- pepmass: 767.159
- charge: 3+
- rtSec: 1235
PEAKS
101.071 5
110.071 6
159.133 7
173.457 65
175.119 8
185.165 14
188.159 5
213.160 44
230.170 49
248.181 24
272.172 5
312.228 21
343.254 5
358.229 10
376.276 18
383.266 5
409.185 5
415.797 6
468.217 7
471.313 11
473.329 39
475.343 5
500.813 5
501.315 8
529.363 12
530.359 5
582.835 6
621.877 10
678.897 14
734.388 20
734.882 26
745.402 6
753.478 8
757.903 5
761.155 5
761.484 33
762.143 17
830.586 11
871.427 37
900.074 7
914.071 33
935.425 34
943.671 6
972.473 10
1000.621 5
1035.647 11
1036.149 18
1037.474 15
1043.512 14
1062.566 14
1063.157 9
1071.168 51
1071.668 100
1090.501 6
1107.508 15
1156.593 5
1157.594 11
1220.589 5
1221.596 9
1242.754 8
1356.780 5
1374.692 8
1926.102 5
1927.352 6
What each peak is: 376.276 is y1, 473.329 is y2, 830.586 is y3, 415.797 is y3 2+, 943.671 is y4, 529.363 is y5 2+, 343.254 is b1, 1000.621 is b5, 500.813 is b5 2+, 1242.754 is b7, 621.877 is b7 2+, 1356.780 is b8, 678.897 is b8 2+, 914.071 is b10 2+, 761.155 is parent-H2O 3+, 761.484 is parent-NH3 3+, 230.170 is intact tag
Proposed sequence: [+229.1629]-LK[+229.1629]NGELENIK[+229.1629]PK[+229.1629]
Chance of being right: 99%
Other contenders: nothing close
Modifications: a TMT 6/10/11-plex tag on the N-terminus, a TMT 6/10/11-plex tag on K2, a TMT 6/10/11-plex tag on K10 and a TMT 6/10/11-plex tag on K12
Monoisotopic mass: 2298.4446 Da
Bonds covered: 7 of 11
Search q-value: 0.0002
Precursor neutral mass: 2298.455 Da
Residues the ladder does not order: K2-E5, L6-E7

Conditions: Species sampled: Homo sapiens. Proteolysis: trypsin. Fragmentation: HCD; instrument: Orbitrap Fusion.